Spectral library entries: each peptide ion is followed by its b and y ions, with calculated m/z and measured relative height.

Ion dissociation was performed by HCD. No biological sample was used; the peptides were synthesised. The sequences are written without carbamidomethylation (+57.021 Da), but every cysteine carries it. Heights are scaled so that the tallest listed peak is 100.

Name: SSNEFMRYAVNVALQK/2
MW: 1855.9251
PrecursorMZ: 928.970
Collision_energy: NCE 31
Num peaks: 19
147.113 58 y1
275.171 67 y2
388.255 75 y3
459.293 67 y4
543.737 25 b9^2+
565.225 8 b5
593.271 25 b10^2+
650.293 100 b11^2+
672.404 25 y6
699.827 50 b12^2+
735.346 25 b13^2+
852.367 25 b7
1015.430 8 b8
1086.467 42 b9
1185.536 50 b10
1299.579 58 b11
1398.647 42 b12
1469.684 58 b13
1582.768 50 b14

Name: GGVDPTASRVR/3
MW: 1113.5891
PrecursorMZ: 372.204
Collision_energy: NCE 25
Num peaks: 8
115.050 2 b2
175.119 2 y1
214.119 4 b3
329.146 2 b4
345.206 2 y6^2+
393.733 100 y7^2+
451.246 37 y8^2+
500.780 8 y9^2+

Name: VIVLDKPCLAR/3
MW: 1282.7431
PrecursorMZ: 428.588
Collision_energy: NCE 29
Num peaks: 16
175.119 6 y1
213.160 34 b2
246.156 2 y2
308.665 6 y5^2+
312.228 1 b3
359.240 1 y3
372.713 21 y6^2+
430.226 15 y7^2+
486.768 37 y8^2+
519.271 6 y4
536.303 55 y9^2+
592.845 5 y10^2+
616.324 100 y5
744.419 17 y6
859.445 38 y7
972.530 6 y8

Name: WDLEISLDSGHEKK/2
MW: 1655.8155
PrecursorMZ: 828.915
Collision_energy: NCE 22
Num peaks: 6
544.240 50 b4
678.362 100 y12^2+
685.363 50 y6
800.390 50 y7
1000.506 100 y9
1113.590 50 y10

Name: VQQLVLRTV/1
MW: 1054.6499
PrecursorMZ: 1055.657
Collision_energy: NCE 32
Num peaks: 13
219.134 2 y2
228.134 18 b2
356.193 56 b3
375.235 8 y3
469.277 52 b4
488.319 8 y4
568.345 30 b5
587.388 5 y5
700.472 5 y6
828.530 6 y7
837.531 32 b7
938.578 11 b8
956.589 100 y8